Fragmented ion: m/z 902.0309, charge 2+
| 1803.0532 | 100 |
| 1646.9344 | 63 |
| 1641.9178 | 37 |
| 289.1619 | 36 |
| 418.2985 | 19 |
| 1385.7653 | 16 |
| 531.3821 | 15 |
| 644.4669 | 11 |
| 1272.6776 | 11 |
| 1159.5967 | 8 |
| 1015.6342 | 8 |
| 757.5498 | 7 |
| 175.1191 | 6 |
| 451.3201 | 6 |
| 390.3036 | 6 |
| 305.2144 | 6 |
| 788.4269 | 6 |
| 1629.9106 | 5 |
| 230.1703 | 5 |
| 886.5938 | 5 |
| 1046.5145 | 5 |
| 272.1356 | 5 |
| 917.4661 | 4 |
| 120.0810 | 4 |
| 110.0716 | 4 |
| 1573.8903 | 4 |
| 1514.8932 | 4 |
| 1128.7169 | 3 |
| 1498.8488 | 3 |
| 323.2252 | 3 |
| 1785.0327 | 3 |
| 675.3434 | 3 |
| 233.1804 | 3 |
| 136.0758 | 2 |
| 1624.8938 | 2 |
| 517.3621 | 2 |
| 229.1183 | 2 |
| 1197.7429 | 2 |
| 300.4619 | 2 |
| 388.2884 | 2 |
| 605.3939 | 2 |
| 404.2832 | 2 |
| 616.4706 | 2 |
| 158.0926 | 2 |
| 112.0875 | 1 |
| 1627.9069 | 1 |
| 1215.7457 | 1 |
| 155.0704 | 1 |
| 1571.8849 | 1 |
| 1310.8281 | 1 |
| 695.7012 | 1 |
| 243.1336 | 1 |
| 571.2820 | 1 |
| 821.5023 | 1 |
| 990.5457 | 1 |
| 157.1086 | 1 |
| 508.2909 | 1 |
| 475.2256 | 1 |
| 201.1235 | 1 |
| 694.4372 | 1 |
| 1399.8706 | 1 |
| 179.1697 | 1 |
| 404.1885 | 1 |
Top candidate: (+304.21)-LLLLEELSLADNR (confidence 0.99)
Precursor mass error: -0.1 ppm
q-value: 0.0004
Species: Python bivittatus
Neutral mass: 1802.047 Da
Order not fixed by the main ion series: none
Interpreted peaks:
112.0875  Imm-R-NH3
157.1086  y(1)-H2O
158.0926  y(1)-NH3
175.1191  y(1)
201.1235  int. LS
243.1336  int. LE
272.1356  y(2)-NH3
289.1619  y(2)
305.2144  tag ion
390.3036  a(1)
404.1885  y(3)
418.2985  b(1)
475.2256  y(4)
531.3821  b(2)
571.2820  y(5)-NH3
616.4706  a(3)
644.4669  b(3)
675.3434  y(6)
757.5498  b(4)
788.4269  y(7)
886.5938  b(5)
917.4661  y(8)
1015.6342  b(6)
1046.5145  y(9)
1128.7169  b(7)
1159.5967  y(10)
1197.7429  b(8)-H2O
1215.7457  b(8)
1272.6776  y(11)
1310.8281  b(9)-H2O
1385.7653  y(12)
1399.8706  b(10)
1514.8932  b(11)
1803.0532  prec

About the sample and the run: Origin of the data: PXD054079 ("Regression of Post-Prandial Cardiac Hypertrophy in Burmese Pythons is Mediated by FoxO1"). The origin of the sample is Python bivittatus. Sample details: material: heart ventricle tissue; mixed: pooled feeding timepoints (TMT multiplex). The protease here was trypsin. Instrument = Q Exactive HF-X. Peaks come from MaxQuant's processed lists, in which most multiply charged fragments are given as 1+.